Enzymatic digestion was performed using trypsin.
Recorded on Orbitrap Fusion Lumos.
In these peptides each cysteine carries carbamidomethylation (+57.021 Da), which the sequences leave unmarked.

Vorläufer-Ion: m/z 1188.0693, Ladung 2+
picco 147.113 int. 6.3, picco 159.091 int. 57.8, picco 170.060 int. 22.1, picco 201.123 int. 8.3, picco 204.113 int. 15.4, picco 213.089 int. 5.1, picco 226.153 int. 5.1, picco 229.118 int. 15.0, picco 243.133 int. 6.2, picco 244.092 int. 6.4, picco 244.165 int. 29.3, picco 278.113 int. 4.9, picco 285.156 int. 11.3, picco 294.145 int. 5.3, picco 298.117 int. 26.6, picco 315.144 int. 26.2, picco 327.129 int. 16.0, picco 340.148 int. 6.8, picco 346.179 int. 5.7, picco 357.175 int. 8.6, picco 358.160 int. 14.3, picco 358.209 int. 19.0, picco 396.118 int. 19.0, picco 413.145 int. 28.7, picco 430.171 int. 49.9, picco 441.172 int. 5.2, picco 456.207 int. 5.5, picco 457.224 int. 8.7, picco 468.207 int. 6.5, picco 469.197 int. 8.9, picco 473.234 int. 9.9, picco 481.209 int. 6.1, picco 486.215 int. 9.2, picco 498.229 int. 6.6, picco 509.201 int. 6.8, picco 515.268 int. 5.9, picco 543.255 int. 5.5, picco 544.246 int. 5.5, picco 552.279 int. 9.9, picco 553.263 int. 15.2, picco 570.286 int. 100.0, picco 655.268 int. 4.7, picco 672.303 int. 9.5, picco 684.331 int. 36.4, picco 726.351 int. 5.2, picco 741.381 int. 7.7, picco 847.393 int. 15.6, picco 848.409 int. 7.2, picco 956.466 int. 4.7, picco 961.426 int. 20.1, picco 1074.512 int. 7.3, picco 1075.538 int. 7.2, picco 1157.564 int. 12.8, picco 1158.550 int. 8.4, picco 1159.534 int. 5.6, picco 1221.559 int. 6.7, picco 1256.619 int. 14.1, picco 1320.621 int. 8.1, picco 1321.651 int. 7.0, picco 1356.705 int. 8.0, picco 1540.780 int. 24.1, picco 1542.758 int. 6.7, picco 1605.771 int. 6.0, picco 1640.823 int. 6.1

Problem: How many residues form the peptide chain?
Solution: Its length is 20 residues.

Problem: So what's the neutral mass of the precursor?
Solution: The calculation (m/z − 1.00728) × 2 returns 2374.124 Da.

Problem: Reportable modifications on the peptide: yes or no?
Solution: Yes. To report: oxidation on M11.

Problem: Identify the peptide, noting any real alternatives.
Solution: {"WQDLEVGQVVM[+15.9949]LNYNPDNPK": "99%"}

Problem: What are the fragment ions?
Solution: y1 = 147.113, W immonium = 159.091, int(DL-CO) = 201.123, int(PD) = 213.089, y2-H2O = 226.153, int(DL) = 229.118, int(LE) = 243.133, int(QD) = 244.092, y2 = 244.165, int(NY) = 278.113, int(VGQ) = 285.156, b2-NH3 = 298.117, b2 = 315.144, int(NPD) = 327.129, int(DLE-H2O) = 340.148, int(VVM[+15.9949]) = 346.179, int(QDL) = 357.175, int(DLE) = 358.160, y3 = 358.209, b3-NH3 = 413.145, b3 = 430.171, int(NPDN) = 441.172, y4-NH3 = 456.207, y4 = 473.234, int(QDLE) = 486.215, b4 = 543.255, y5-H2O = 552.279, y5-NH3 = 553.263, y5 = 570.286, b5-NH3 = 655.268, b5 = 672.303, y6 = 684.331, y7 = 847.393, y8 = 961.426, y9 = 1074.512, y10-CH4SO = 1157.564, y10 = 1221.559, y11-CH4SO = 1256.619, y11 = 1320.621, y14-CH4SO = 1540.780

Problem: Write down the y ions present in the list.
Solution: y1, y2, y3, y4, y5, y6, y7, y8, y9, y10 and y11.

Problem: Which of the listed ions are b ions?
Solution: b2, b3, b4 and b5.

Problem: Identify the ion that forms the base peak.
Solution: The signal at m/z 570.286 corresponds to y5, namely the last 5 residues (PDNPK), charge 1+.